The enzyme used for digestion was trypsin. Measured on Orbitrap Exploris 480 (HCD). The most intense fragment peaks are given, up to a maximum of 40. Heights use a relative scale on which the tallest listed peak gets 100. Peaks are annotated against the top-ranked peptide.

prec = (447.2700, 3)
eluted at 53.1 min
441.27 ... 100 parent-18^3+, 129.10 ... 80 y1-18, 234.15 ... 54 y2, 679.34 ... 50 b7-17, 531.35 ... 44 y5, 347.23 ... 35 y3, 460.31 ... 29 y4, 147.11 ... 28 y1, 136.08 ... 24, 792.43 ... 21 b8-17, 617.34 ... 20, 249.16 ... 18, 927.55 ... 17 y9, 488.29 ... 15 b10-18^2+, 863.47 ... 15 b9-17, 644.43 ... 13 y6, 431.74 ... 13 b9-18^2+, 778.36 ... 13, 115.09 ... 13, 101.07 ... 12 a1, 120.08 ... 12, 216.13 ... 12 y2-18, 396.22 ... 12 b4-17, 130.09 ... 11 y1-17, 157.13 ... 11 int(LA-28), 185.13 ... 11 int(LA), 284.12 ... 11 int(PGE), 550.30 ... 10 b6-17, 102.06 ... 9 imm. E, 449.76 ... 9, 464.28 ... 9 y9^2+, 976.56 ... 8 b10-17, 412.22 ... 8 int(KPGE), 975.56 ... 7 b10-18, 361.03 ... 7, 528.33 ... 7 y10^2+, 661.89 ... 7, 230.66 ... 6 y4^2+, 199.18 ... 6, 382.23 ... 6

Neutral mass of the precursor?
Evaluating 3 × (m/z − 1.00728) gives 1338.788 Da.

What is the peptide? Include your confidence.
QGVKPGELAIISK
Match confidence: 99%

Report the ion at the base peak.
m/z 441.27, ion parent-18^3+, the whole peptide after loss of water.

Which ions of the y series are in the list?
y1, y2, y3, y4, y5, y6, y9 and y10.

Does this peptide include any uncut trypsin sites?
It has none.

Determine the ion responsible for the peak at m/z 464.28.
For m/z 464.28, the assignment is y9^2+: the last 9 residues (PGELAIISK), charge 2+.